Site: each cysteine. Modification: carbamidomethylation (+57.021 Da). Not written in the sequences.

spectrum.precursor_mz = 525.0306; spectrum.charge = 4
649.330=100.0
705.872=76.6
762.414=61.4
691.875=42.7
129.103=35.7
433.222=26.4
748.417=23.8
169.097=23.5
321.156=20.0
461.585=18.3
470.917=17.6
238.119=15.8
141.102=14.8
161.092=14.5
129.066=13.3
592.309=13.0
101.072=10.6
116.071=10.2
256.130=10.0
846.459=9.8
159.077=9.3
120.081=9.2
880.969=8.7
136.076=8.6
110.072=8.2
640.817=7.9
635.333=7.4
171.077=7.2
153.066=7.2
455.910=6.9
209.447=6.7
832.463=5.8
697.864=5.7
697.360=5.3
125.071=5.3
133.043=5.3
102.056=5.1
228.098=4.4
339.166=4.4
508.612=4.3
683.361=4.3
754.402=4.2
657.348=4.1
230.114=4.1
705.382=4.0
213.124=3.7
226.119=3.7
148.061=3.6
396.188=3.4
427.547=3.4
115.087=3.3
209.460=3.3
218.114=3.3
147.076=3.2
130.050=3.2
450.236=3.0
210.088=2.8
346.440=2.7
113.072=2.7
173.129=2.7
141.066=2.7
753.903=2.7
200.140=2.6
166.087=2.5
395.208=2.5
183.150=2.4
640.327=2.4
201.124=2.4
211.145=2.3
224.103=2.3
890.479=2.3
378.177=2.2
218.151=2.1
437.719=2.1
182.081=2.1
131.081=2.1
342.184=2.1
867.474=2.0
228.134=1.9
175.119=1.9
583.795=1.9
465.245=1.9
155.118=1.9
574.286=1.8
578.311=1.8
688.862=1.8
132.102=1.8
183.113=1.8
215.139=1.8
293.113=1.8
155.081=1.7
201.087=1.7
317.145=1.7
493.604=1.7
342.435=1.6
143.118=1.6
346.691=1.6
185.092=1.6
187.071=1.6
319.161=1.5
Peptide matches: {"KAWRDGRGAGQNIIPASTGAA": "secure"}
Mods: none; Theoretical neutral mass: 2096.0875 Da; Precursor error: +2.7 ppm; Backbone bonds with an ion: 10 of 20; Neutral mass: 2096.093 Da; Order not shown by the fragments: K1-A2, W3-D5, G6-Q11, P15-A16
What each peak is: 101.072: imm(Q); 129.066: internal GA; 131.081: internal AS-CO; 141.066: internal AS-H2O; 141.102: internal PA-CO; 159.077: internal AS; 161.092: y(2); 169.097: internal PA; 183.113: b(2)-NH3; 183.150: internal IP-CO; 200.140: b(2); 211.145: internal IP; 218.114: y(3); 228.134: internal NI; 230.114: internal TGA; 238.119: internal PAS-H2O; 256.130: internal PAS; 317.145: internal ASTG; 319.161: y(4); 395.208: b(11)+++; 433.222: b(12)+++; 470.917: b(13)+++; 508.612: b(14)+++; 574.286: y(7); 583.795: b(11)-NH3++; 592.309: b(11)++; 640.327: b(5)-NH3; 640.817: b(12)-NH3++; 649.330: b(12)++; 657.348: b(5); 683.361: y(15)-H2O++; 697.360: b(13)-NH3++; 697.864: b(13)-NH3++ isotope; 705.872: b(13)++; 753.903: b(14)-NH3++; 754.402: b(14)-NH3++ isotope; 762.414: b(14)++; 846.459: b(16)++; 880.969: b(17)-H2O++

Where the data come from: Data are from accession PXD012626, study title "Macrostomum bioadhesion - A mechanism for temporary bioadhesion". Material from Macrostomum lignano was analysed. Conditions of this sample: strain: DV1; material: tail tissue; extract: deglycosylated. Protease for the digest: Lys-N. Acquired on Q Exactive with HCD.